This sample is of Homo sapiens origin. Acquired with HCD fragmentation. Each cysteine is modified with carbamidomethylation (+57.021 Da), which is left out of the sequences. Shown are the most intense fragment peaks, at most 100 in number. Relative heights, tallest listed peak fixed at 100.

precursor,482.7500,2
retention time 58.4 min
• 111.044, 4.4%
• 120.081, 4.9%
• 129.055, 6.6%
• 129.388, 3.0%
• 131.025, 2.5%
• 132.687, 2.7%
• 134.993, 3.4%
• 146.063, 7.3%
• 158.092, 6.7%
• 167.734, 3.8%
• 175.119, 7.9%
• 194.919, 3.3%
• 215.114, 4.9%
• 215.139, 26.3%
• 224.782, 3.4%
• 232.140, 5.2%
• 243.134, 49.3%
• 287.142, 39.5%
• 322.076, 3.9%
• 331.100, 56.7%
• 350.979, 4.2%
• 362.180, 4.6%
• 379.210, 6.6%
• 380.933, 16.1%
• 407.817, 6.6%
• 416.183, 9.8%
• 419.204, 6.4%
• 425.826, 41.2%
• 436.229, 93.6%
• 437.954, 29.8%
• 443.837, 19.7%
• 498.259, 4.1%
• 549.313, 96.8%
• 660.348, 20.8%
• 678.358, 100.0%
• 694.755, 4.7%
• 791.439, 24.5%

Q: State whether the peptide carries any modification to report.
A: The answer is yes: acetylation on the N-terminus.

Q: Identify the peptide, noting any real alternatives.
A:
1. (+42.01)-MIELGFGR - 0.99

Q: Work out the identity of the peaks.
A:
* 678.358 = y6
* 549.313 = y5
* 436.229 = y4
* 243.134 = int. IE
* 287.142 = b2
* 215.139 = int. IE-CO
* 791.439 = y7
* 660.348 = y6-H2O
* 416.183 = b3
* 175.119 = y1
* 146.063 = a1
* 158.092 = y1-NH3
* 379.210 = y3
* 419.204 = y4-NH3
* 232.140 = y2
* 215.114 = y2-NH3
* 120.081 = imm F
* 362.180 = y3-NH3

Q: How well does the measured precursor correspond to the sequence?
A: The calculated m/z equals 482.7497; accordingly, the error equals +0.7 ppm.

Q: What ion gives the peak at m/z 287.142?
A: The peak at m/z 287.142 belongs to b2, i.e. the first 2 residues (MI), charge 1+.

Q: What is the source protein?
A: Metallophosphoesterase 1 (MPPE1, Q53F39), residues 3 to 10.

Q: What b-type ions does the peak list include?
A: b2 and b3.